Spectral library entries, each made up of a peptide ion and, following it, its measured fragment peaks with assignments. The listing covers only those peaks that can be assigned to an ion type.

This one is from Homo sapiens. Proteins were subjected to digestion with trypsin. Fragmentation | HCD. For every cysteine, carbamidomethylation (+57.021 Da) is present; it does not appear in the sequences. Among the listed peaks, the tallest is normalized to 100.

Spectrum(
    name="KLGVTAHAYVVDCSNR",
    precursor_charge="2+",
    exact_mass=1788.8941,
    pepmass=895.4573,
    peaks=[(110.071, 19, "H immonium"), (175.119, 73, "y1"), (362.205, 19, "int YVV"), (536.223, 70, "y4"), (750.318, 24, "y6"), (849.385, 58, "y7"), (886.950, 17, "p-NH3^2"), (1012.457, 69, "y8"), (1083.499, 100, "y9"), (1220.548, 95, "y10"), (1291.580, 55, "y11"), (1392.619, 84, "y12")]
)
How sure: confident, 99%

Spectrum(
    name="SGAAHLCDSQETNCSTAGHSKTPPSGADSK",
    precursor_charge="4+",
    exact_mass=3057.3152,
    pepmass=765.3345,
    peaks=[(101.071, 28, "Q immonium"), (102.055, 24, "E immonium"), (110.071, 13, "H immonium"), (117.066, 8, "a2"), (129.066, 7, "int GA"), (129.102, 34, "y1-H2O"), (133.043, 14, "C(cam) immonium"), (145.060, 16, "b2"), (147.112, 12, "y1"), (198.087, 9, "b3-H2O"), (216.097, 45, "b3"), (216.134, 10, "y2-H2O"), (234.144, 98, "y2"), (258.108, 9, "int QE"), (275.080, 7, "int NC"), (379.687, 59, "y8^2"), (396.198, 10, "a5"), (406.671, 27, "b8^2"), (424.193, 18, "b5"), (441.181, 14, "b9-H2O^2"), (450.188, 28, "b9^2"), (477.229, 7, "y5"), (505.210, 29, "b10-H2O^2"), (514.215, 26, "b10^2"), (525.229, 22, "int PPSGAD"), (537.277, 36, "b6"), (564.258, 8, "y6"), (569.732, 15, "b11-H2O^2"), (570.228, 16, "b11-NH3^2"), (578.737, 33, "b11^2"), (620.254, 15, "b12-H2O^2"), (629.259, 16, "b12^2"), (634.815, 18, "y13^2"), (634.961, 7, "y19^3"), (661.314, 31, "y7"), (670.333, 23, "y14^2"), (677.775, 10, "b13-NH3^2"), (686.278, 8, "b13^2"), (697.307, 25, "b7"), (720.855, 30, "y15^2"), (755.366, 10, "y16-H2O^2"), (755.866, 14, "y16-NH3^2"), (758.366, 97, "y8"), (761.080, 16, "p-NH3^4"), (761.334, 16, "p-NH3^4 13C"), (812.334, 44, "b8"), (835.381, 16, "y17-H2O^2"), (844.386, 78, "y17^2"), (859.415, 26, "y9"), (881.354, 17, "b9-H2O"), (892.402, 9, "y18-H2O^2"), (892.899, 18, "y18-NH3^2"), (899.366, 37, "b9"), (901.410, 100, "y18^2"), (942.395, 9, "b28^3"), (942.927, 13, "y19-H2O^2"), (943.417, 32, "y19-NH3^2"), (951.932, 79, "y19^2"), (1007.447, 16, "y20-H2O^2"), (1007.946, 21, "y20-NH3^2"), (1009.415, 16, "b10-H2O"), (1016.453, 41, "y20^2"), (1027.424, 37, "b10"), (1074.540, 12, "y11"), (1156.466, 34, "b11"), (1257.517, 8, "b12"), (1371.552, 7, "b13")]
)
How sure: confident, 99%

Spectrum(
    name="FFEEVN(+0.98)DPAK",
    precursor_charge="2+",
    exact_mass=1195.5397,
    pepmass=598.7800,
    peaks=[(102.055, 9, "E immonium"), (120.081, 100, "F immonium"), (129.102, 11, "y1-H2O"), (130.087, 4, "y1-NH3"), (147.113, 14, "y1"), (201.124, 2, "y2-NH3"), (213.087, 3, "int DP"), (218.150, 3, "y2"), (241.080, 4, "int EE-H2O"), (259.092, 2, "int EE"), (267.150, 65, "a2"), (277.118, 7, "int FE"), (295.144, 22, "b2"), (315.203, 48, "y3"), (424.188, 4, "b3"), (430.231, 18, "y4"), (545.258, 17, "y5"), (553.228, 2, "b4"), (644.327, 15, "y6"), (773.363, 11, "y7"), (884.407, 4, "y8-H2O"), (902.413, 28, "y8")]
)
How sure: confident, 99%

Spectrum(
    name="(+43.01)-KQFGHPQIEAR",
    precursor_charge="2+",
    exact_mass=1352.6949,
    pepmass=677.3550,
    peaks=[(101.071, 9, "Q immonium"), (110.072, 21, "H immonium"), (112.087, 2, "R-NH3 immonium"), (158.093, 2, "y1-NH3"), (167.093, 2, "int GH-CO"), (172.108, 2, "b1"), (175.119, 22, "y1"), (195.088, 5, "int GH"), (205.098, 2, "int FG"), (226.118, 6, "int PQ"), (235.120, 2, "int HP"), (246.156, 38, "y2"), (248.139, 2, "int QF-CO"), (276.134, 4, "int QF"), (282.157, 4, "b2-H2O"), (283.140, 5, "b2-NH3"), (300.164, 1, "b2"), (333.155, 2, "int QFG"), (339.202, 2, "int PQI"), (342.155, 5, "int FGH"), (357.199, 2, "y6^2"), (375.199, 5, "y3"), (425.727, 2, "y7^2"), (430.208, 2, "b3-NH3"), (468.245, 1, "int PQIE"), (488.282, 5, "y4"), (527.776, 5, "y9^2"), (539.282, 2, "int PQIEA"), (582.798, 8, "y10-H2O^2"), (583.296, 11, "y10-NH3^2"), (613.321, 2, "a5"), (616.339, 3, "y5"), (624.289, 18, "b5-NH3"), (641.315, 6, "b5"), (668.841, 18, "p-NH3^2"), (696.365, 4, "y6-NH3"), (713.393, 100, "y6"), (848.424, 1, "b7-H2O"), (850.453, 12, "y7"), (907.473, 29, "y8"), (1054.542, 26, "y9"), (1165.569, 1, "y10-NH3")]
)
How sure: confident, 99%